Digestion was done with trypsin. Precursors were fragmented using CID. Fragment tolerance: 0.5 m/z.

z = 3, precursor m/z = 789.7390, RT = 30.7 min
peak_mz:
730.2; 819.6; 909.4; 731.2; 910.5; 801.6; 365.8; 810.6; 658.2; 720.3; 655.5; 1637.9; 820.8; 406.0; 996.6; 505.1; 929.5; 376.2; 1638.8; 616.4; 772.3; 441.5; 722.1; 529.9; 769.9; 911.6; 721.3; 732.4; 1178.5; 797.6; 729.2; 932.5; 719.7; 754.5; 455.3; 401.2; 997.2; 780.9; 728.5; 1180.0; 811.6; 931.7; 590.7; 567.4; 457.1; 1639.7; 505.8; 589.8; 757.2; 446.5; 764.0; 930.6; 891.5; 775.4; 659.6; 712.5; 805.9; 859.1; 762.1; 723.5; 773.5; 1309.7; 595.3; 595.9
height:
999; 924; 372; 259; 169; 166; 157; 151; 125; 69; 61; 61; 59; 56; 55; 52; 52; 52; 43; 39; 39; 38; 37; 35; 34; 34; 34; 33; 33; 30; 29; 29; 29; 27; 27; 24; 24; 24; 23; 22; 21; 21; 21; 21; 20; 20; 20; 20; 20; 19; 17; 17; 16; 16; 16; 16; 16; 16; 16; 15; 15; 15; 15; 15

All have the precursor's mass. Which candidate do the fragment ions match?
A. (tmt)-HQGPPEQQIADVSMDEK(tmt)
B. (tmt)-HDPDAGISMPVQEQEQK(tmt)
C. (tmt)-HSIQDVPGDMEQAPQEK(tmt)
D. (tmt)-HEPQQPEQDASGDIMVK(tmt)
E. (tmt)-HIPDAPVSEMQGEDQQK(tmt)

C; (tmt)-HSIQDVPGDMEQAPQEK(tmt).

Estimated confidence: very high, 99%
Identified fragments:
365.8 → y4++
376.2 → y1
401.2 → y5++
455.3 → b6++
505.1 → y2
529.9 → y7++
567.4 → b3
589.8 → b9++
616.4 → y3-NH3
655.5 → b10++
730.2 → y4 or y11++
801.6 → y5
810.6 → b5 or b13-H2O++
819.6 → b13++
909.4 → b6
910.5 → b6 13C
929.5 → y6
930.6 → y6 13C
996.6 → b16++
1178.5 → b9
1309.7 → b10
1637.9 → b13
1638.8 → b13 13C